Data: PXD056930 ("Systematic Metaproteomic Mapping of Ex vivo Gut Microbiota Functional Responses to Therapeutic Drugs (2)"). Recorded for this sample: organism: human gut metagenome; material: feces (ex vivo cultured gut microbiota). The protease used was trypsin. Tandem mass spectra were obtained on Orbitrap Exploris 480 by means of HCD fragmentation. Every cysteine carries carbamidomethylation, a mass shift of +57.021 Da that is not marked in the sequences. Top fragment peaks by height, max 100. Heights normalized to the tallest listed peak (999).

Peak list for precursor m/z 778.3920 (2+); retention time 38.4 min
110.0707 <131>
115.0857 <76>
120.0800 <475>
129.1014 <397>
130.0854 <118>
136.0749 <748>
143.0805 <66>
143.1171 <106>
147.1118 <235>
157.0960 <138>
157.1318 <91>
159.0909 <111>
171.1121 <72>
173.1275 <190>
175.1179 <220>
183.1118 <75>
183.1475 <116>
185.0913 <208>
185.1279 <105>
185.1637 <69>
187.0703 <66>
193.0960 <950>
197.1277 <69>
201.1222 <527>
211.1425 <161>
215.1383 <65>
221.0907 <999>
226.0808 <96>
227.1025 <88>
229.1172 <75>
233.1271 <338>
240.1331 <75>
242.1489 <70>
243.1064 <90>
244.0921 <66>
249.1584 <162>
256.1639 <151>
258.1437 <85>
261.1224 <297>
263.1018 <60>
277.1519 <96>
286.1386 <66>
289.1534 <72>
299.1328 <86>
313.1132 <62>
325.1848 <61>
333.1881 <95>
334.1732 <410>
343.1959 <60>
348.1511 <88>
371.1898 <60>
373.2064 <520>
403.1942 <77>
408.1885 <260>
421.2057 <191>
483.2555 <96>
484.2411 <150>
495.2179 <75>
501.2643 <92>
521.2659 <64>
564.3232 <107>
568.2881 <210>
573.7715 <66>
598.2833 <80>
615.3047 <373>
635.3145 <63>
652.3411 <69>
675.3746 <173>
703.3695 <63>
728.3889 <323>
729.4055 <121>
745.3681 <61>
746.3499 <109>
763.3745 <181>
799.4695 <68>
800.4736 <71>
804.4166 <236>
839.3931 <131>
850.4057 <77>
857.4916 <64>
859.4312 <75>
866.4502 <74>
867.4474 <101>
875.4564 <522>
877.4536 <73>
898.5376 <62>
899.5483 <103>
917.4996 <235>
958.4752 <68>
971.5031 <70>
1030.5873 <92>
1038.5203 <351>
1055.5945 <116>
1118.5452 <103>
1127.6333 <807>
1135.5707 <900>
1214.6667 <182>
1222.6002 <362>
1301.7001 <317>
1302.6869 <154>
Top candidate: GYLSPYFINQPEK (confidence 99%)
Mods: none
Monoisotopic mass: 1554.7718 Da
Precursor error: -1.5 ppm
Intensity explained: 64%
Precursor neutral mass: 1554.769 Da
Order not fixed by the main ion series: G1-Y2, P11-E12
What each peak is:
| m/z | ion |
|---|---|
| 120.0800 | Imm-F |
| 129.1014 | y1-H2O |
| 130.0854 | y1-NH3 |
| 136.0749 | Imm-Y |
| 147.1118 | y1 |
| 157.0960 | int(SP-CO) |
| 173.1275 | int(LS-CO) |
| 183.1118 | int(LS-H2O) |
| 185.0913 | int(SP) |
| 193.0960 | a2 |
| 201.1222 | int(LS) |
| 221.0907 | b2 |
| 227.1025 | int(PE) |
| 233.1271 | int(PY-CO) |
| 243.1064 | int(NQ) |
| 249.1584 | int(YL-CO) |
| 258.1437 | y2-H2O |
| 261.1224 | int(PY) |
| 277.1519 | int(YL) |
| 334.1732 | b3 |
| 348.1511 | int(SPY) |
| 373.2064 | y3 |
| 403.1942 | b4-H2O |
| 408.1885 | int(PYF) |
| 421.2057 | b4 |
| 483.2555 | y4-H2O |
| 484.2411 | y4-NH3 |
| 495.2179 | int(SPYF) |
| 501.2643 | y4 |
| 568.2881 | y9^2 |
| 598.2833 | y5-NH3 |
| 615.3047 | y5 |
| 635.3145 | int(PYFIN) |
| 728.3889 | y6 |
| 763.3745 | int(PYFINQ) |
| 875.4564 | y7 |
| 1038.5203 | y8 |
| 1118.5452 | y9-NH3 |
| 1135.5707 | y9 |
| 1222.6002 | y10 |